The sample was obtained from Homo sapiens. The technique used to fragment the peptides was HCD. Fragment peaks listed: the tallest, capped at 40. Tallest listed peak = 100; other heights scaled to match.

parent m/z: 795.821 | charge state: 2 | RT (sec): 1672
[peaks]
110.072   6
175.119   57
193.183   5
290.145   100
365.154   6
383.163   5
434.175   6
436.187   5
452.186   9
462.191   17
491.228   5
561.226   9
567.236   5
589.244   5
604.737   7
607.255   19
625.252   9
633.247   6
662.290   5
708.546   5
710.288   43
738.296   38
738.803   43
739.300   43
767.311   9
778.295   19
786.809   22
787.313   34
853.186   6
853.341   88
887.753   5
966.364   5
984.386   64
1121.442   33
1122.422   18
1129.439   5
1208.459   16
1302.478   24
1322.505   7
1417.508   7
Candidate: GGGPGGSHMGGNYGDDR
ID confidence: 99%
Close rivals: -
Modified residues: none
Formula: C62H91N23O25S
Monoisotopic mass: 1589.6277 Da
From protein: RNA-binding protein FUS (FUS, P35637)
Position in protein: 456-472
Neutral mass: 1589.627 Da
Fragment annotation: 110.072 -> imm. H, 175.119 -> y1, 290.145 -> y2, 365.154 -> b6-H2O, 383.163 -> b6, 452.186 -> b7-H2O, 462.191 -> y4, 561.226 -> y10++, 567.236 -> internal PGGSHM, 589.244 -> b8-H2O, 604.737 -> y11++, 607.255 -> b8, 625.252 -> y5, 633.247 -> y12++, 710.288 -> y14++, 738.296 -> b9, 738.803 -> y15++, 739.300 -> y6, 767.311 -> y16++, 786.809 -> p-H2O++, 787.313 -> p-NH3++, 853.341 -> y8, 966.364 -> y9-H2O, 984.386 -> y9, 1121.442 -> y10, 1129.439 -> b13, 1208.459 -> y11, 1322.505 -> y13